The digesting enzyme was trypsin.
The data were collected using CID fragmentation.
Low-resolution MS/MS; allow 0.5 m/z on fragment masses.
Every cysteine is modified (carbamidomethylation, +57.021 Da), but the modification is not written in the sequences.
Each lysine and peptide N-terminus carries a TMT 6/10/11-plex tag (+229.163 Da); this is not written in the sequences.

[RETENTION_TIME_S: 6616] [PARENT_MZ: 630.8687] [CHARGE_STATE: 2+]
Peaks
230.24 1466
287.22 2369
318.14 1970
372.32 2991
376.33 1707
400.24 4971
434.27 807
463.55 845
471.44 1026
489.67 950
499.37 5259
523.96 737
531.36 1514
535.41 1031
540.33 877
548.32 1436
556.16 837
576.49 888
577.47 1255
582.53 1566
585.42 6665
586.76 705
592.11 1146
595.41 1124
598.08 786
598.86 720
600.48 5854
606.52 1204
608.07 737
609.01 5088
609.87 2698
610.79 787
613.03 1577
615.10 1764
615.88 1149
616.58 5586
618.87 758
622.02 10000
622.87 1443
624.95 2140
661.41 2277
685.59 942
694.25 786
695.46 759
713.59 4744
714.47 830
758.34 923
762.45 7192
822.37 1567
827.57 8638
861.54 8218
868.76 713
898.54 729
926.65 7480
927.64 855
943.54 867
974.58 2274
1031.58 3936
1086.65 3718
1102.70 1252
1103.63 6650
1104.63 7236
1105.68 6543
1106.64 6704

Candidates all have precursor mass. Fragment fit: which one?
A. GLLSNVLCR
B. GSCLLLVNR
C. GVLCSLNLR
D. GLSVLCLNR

Option: A; peptide: GLLSNVLCR.

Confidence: 95%
Peak identities: 287.22 is b1, 318.14 is y2-NH3, 372.32 is a2, 400.24 is b2, 600.48 is b4, 622.02 is prec-H2O++, 661.41 is y5, 861.54 is y7, 898.54 is a7, 926.65 is b7, 927.64 is b7 13C, 974.58 is y8, 1086.65 is b8